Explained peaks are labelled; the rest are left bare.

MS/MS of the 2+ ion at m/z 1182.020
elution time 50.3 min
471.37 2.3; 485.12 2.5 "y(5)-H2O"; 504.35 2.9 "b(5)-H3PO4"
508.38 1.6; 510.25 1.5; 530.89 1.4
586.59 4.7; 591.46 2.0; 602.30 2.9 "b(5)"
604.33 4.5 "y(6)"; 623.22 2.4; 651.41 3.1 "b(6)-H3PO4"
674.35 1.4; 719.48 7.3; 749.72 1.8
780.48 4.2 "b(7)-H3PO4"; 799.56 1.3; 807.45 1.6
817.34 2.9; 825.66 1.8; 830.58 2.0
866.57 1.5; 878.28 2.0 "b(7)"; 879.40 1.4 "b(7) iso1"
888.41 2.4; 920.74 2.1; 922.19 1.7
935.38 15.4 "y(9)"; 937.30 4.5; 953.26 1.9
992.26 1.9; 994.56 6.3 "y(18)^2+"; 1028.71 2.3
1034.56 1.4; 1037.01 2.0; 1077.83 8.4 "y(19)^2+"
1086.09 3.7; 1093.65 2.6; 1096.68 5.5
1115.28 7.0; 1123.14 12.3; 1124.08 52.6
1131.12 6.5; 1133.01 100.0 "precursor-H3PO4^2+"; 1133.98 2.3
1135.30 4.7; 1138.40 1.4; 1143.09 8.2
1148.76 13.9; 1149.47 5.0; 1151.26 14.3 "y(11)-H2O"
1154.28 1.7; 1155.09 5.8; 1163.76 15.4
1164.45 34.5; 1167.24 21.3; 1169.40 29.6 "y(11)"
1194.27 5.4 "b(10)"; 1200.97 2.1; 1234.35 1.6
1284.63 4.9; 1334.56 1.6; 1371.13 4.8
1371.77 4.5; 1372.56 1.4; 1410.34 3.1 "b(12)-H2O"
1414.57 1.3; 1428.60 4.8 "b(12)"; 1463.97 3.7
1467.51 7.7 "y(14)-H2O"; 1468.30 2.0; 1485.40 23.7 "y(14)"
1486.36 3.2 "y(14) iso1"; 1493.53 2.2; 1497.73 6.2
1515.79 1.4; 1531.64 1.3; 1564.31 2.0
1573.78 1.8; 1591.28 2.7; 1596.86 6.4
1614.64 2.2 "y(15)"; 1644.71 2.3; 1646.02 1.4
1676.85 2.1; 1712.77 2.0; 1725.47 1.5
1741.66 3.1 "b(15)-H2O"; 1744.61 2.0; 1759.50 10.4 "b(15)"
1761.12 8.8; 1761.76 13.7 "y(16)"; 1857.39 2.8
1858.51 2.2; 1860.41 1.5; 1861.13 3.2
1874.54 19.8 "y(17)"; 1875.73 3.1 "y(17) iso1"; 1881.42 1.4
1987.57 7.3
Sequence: AHS[Phospho]LLFENSDSFSEDTGTLGR
Assignment confidence: confident
Molecular formula: C97H148N27O40P | Intensity explained: 46% | Protein's organism: Mus musculus | Neutral mass: 2362.025 Da | Stretches of unproven order: A1-H2, N8-D10, S11-F12, S13-D15, T16-R21

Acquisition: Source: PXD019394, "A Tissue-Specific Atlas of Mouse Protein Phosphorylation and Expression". This one is from Mus musculus. Conditions of this sample: run type: fraction series; material: testis; extract: phosphopeptides, SCX-IMAC enrichment; fraction: 7. Proteolysis was carried out with trypsin. Instrument: LTQ Orbitrap (fragmentation by CID). The fragment scans are low resolution (about ±0.5 m/z).